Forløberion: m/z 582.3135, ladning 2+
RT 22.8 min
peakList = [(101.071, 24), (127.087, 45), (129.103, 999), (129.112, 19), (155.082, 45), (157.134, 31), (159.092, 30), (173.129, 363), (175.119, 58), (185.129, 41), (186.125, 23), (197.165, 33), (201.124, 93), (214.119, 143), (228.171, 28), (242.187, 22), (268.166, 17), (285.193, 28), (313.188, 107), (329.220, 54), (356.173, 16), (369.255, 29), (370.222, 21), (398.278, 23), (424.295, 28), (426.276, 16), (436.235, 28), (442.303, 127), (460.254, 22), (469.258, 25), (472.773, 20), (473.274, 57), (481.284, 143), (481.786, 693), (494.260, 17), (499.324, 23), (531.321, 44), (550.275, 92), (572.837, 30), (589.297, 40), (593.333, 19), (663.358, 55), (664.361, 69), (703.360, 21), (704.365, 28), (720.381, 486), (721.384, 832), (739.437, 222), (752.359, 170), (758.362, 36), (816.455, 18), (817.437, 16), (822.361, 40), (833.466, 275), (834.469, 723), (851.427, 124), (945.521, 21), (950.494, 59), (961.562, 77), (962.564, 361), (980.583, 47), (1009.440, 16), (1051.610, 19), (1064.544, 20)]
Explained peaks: 752.359 = y6, 214.119 = b2, 851.427 = y7, 313.188 = b3, 950.494 = y8, 175.119 = y1, 589.297 = y5, 704.365 = b6, 285.193 = a3, 186.125 = a2, 460.254 = y4, 1064.544 = y9, 129.112 = imm. R
Best hit: VNVVYEAVDR 0.90
Modifications: none
Calculated monoisotopic mass: 1162.5982 Da
Matched intensity: 11%
Backbone bonds with an ion: 7 of 9
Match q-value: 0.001
Protein match: acetate--CoA ligase (acsA, A0A6N7IRQ5)
Location: 40-49
Neutral mass: 1162.612 Da
Order not fixed by the main ion series: A7-D9
Another precursor seems to contribute: TVKIGINGFGR [z=2] - 201.124 = b2, 329.220 = b3, 436.235 = y4, 442.303 = b4, 499.324 = b5, 550.275 = y5, 663.358 = y6, 720.381 = y7, 833.466 = y8, 961.562 = y9

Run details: Sample: Desulfofundulus sp. TPOSR. Sample details: strain: TPOSR (DSM 110707); genome: GCF_011393055.1; material: cells; treatment: lactate (20 mM) as electron donor; time: mid-exponential phase. For digestion, trypsin was used. For these measurements the instrument was Orbitrap Exploris 480 and fragmentation was done by HCD.